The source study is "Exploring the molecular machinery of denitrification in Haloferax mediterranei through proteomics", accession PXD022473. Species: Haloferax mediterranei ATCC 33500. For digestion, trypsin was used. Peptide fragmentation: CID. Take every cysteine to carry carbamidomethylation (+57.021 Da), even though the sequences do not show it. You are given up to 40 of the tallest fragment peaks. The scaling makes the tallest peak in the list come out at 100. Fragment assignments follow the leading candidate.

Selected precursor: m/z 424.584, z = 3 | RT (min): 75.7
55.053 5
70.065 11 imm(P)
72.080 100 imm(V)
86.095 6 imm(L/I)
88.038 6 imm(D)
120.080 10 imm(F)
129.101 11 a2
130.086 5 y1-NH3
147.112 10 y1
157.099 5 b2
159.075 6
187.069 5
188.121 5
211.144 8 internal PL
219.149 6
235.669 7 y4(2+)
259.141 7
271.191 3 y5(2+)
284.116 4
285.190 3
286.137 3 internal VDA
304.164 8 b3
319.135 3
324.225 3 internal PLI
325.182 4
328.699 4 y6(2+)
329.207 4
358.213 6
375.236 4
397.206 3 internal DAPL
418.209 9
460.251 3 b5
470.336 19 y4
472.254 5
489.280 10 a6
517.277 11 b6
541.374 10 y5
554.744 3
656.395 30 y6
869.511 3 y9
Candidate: VGFVGGVDAPLIK 0.99
Mods: none | Calculated mass: 1270.7285 Da | Explained intensity: 79% | Backbone bonds with an ion: 9 of 12 | Protein match: ABC transporter (HFX_1477, I3R4M5) | Residues: 196-208 | Taxon: Haloferax mediterranei | Neutral mass: 1270.730 Da